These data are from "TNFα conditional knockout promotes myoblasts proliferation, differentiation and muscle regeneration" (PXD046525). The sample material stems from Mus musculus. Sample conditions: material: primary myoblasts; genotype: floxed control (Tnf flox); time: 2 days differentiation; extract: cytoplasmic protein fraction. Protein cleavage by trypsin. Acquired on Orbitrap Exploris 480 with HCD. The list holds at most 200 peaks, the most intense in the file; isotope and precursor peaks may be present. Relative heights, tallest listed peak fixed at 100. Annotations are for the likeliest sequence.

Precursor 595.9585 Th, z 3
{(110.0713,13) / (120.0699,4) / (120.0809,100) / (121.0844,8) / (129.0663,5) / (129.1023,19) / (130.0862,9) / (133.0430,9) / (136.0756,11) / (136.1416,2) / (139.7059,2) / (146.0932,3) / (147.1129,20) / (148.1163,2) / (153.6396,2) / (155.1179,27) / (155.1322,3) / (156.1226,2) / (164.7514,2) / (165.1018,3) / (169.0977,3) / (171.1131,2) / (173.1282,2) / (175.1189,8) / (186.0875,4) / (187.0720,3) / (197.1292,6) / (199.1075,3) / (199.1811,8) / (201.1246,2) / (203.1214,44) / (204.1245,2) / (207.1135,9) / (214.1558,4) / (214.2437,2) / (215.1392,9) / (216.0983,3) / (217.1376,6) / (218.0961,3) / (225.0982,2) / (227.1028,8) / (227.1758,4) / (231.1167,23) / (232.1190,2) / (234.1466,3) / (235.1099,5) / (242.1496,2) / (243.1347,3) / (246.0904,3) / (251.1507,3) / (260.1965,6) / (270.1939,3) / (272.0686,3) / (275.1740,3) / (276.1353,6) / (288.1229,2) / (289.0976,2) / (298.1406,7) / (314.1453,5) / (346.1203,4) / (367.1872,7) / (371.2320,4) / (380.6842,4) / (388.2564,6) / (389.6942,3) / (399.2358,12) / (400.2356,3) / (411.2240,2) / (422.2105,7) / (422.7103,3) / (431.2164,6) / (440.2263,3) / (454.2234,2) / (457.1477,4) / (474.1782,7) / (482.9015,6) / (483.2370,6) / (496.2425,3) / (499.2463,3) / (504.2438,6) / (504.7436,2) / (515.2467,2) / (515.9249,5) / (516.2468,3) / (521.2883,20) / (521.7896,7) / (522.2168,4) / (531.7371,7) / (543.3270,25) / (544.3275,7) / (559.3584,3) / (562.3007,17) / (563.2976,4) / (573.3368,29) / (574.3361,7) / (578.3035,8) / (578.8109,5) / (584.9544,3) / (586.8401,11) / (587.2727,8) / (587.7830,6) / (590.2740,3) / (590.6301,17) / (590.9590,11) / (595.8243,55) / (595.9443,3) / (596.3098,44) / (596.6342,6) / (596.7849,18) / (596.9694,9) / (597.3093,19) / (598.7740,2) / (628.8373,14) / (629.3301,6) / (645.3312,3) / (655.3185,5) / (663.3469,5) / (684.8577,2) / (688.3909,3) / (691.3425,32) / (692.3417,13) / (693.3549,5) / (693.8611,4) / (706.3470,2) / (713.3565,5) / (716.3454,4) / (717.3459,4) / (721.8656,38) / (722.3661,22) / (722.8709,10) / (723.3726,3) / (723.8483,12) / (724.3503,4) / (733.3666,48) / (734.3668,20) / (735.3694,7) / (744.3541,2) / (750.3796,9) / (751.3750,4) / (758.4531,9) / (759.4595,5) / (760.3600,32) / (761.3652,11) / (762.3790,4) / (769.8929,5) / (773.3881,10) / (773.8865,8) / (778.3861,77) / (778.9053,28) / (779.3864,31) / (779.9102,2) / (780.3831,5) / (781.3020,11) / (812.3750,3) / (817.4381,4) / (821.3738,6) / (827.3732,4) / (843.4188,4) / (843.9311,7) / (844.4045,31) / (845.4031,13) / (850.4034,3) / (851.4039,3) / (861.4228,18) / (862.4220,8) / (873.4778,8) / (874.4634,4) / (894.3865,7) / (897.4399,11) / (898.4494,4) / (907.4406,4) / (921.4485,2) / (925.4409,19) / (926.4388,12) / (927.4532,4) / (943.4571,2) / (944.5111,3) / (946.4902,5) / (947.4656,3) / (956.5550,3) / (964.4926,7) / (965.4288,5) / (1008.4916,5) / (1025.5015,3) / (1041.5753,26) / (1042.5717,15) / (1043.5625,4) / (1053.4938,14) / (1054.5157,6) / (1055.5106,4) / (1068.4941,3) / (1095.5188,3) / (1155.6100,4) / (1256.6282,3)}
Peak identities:
| m/z | ion |
|---|---|
| 147.1129 | y1 +K |
| 260.1965 | y2 +I |
| 388.2564 | y3 +Q |
| 573.3368 | y5 +GQ |
| 733.3666 | y6 +C(+57.02) |
| 367.1872 | y6^2 |
| 861.4228 | y7 +Q |
| 431.2164 | y7^2 |
| 1008.4916 | y8 +F |
| 1095.5188 | y9 +S |
| 270.1939 | b2 +RL |
| 399.2358 | b3 +E |
| 562.3007 | b4 +Y |
| 691.3425 | b5 +E |
| 389.6942 | b6^2 +S |
| 925.4409 | b7 +F |
| 1053.4938 | b8 +Q |
| 129.1023 | y1-18 |
| 130.0862 | y1-17 |
| 371.2320 | y3-17 |
| 716.3454 | y6-17 |
| 844.4045 | y7-17 |
| 496.2425 | y8-17^2 |
| 760.3600 | b6-18 |
| 380.6842 | b6-18^2 |
| 907.4406 | b7-18 |
| 454.2234 | b7-18^2 |
| 663.3469 | a5 |
| 1025.5015 | a8 |
| 186.0875 | internal-GQ |
| 207.1135 | internal-SF-28 |
| 214.1558 | internal-QI-28 |
| 215.1392 | internal-LE-28 |
| 235.1099 | internal-SF |
| 242.1496 | internal-QI |
| 243.1347 | internal-LE |
| 276.1353 | internal-FQ |
| 289.0976 | internal-QC(+57.02) |
| 314.1453 | internal-GQQ |
| 346.1203 | internal-QC(+57.02)G |
| 474.1782 | internal-QC(+57.02)GQ |
| 120.0809 | imm(F) |
| 133.0430 | imm(C(cam)) |
| 136.0756 | imm(Y) |
| 121.0844 | imm(F)+i |
| 148.1163 | y1+i |
| 400.2356 | b3+i |
| 574.3361 | y5+i |
| 692.3417 | b5+i |
| 717.3459 | y6-17+i |
| 734.3668 | y6+i |
| 735.3694 | y6+2i |
| 761.3652 | b6-18+i |
| 845.4031 | y7-17+i |
| 862.4220 | y7+i |
| 926.4388 | b7+i |
Ranking:
  RLEYESFQC(+57.02)GQQIK: 0.99
Formula: C77H120N22O25S
Monoisotopic mass: 1784.8516 Da
Precursor mass error: +1.2 ppm
Explained intensity: 37%
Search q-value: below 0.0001
Protein match: Protein GOLM2 (Golm2, Q6P2L7)
Protein's organism: Mus musculus
Neutral mass: 1784.854 Da
Order not fixed by the main ion series: R1-L2, G10-Q11